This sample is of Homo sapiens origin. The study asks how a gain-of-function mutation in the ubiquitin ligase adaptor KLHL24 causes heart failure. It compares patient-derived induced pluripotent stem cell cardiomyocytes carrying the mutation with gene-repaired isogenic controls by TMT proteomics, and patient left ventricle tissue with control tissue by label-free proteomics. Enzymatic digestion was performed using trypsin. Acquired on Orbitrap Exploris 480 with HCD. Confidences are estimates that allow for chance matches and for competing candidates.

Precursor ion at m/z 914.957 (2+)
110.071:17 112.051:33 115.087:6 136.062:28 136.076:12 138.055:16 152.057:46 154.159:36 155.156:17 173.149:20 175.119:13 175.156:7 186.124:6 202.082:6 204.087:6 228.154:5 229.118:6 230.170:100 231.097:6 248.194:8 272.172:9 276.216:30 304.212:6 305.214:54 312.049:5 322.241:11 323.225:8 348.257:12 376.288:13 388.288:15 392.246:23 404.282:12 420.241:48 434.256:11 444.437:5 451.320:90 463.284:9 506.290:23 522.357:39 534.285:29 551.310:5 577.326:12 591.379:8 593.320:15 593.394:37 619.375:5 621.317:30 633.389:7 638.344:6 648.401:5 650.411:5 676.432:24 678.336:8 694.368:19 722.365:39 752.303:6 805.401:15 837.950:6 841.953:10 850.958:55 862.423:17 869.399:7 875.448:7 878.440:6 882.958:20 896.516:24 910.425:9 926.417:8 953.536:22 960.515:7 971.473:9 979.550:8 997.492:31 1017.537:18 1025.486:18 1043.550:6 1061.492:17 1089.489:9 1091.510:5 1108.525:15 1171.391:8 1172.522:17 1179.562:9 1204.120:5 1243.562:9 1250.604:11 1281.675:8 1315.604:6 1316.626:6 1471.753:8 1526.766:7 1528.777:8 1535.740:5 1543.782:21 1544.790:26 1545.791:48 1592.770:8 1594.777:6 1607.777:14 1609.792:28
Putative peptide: [+304.2071]-DNSTM[+15.9949]GYM[+15.9949]AAK[+304.2071] (0.99)
Mods: a TMTpro tag on the N-terminus, oxidation on M5, oxidation on M8 and a TMTpro tag on K11 | Elemental formula: C64[13C]14H127N15[15N]4O26S2 | Calculated monoisotopic mass: 1827.8992 Da | Matched intensity: 39% | Cleavages seen: 10 of 10 | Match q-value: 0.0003 | From protein: Heat shock protein HSP 90-alpha (HSP90AA1, P07900) | Taxon: Homo sapiens | Order taken from the database: none
Matched peaks: y1 (451.320), whole tag (305.214), b1 (420.241), y2 (522.357), b4 (722.365), y3 (593.394), b3 (621.317), b2 (534.285), y6-CH4SO (896.516), y4-CH4SO (676.432), a2 (506.290), a1 (392.246), parent-CH4SO 2+ (882.958), a4 (694.368), b7-CH4SO (1025.486), b6-CH4SO (862.423), a7 (1061.492), b8-CH4SO (1172.522), b5-CH4SO (805.401), a3 (593.320), immonium Y (136.076), b9-CH4SO (1243.562), b7 (1089.489), b6 (926.417), b5 (869.399), y6 (960.515), y7-CH4SO (1043.550)